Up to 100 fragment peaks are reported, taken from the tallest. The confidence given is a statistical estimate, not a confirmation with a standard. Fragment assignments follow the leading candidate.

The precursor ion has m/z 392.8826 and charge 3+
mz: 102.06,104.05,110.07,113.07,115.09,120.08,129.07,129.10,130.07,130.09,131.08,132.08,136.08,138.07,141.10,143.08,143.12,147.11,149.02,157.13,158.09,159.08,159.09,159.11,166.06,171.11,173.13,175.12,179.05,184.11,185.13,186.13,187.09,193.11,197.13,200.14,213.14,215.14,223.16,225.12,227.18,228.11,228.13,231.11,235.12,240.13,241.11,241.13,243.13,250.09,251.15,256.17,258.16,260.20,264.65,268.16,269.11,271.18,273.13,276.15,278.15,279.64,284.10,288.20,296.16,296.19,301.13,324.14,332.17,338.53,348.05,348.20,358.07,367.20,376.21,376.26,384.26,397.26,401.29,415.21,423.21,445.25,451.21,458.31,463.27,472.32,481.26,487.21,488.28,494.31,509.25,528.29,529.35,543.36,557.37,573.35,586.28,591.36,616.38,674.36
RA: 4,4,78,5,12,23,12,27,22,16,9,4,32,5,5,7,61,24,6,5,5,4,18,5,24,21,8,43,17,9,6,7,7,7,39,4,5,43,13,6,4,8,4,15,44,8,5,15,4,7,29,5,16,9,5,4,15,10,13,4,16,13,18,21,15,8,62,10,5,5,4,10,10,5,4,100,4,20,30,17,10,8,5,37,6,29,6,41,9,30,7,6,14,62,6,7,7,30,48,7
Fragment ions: 110.07 imm H, 129.10 y1-H2O, 130.09 y1-NH3, 136.08 imm Y, 147.11 y1, 159.09 imm W, 260.20 y2, 273.13 a2, 296.19 y5²⁺, 301.13 b2, 332.17 int. PPH, 338.53 y8³⁺, 348.20 int. PHL, 397.26 y3, 423.21 int. HWV, 445.25 int. PPHL, 487.21 b3, 494.31 y4, 586.28 b4, 591.36 y5
Ranking:
#1 YHWVPPHLK - very strong, 99%
Theoretical neutral mass: 1175.6240 Da
Mass error: +1.7 ppm
Share of listed intensity explained: 28%
Backbone bonds with an ion: 8 of 8
Protein match: Uncharacterized protein (CHLRE_08g375050v5, A8IZF3)
Organism: Chlamydomonas reinhardtii

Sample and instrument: The biological source of the sample is Chlamydomonas reinhardtii. Sample conditions: strain: 21gr (CC-1690, mt+); genotype: wild type; material: cilia. The digesting enzyme was trypsin. The measurements used Q Exactive HF as the mass spectrometer and HCD for fragmentation.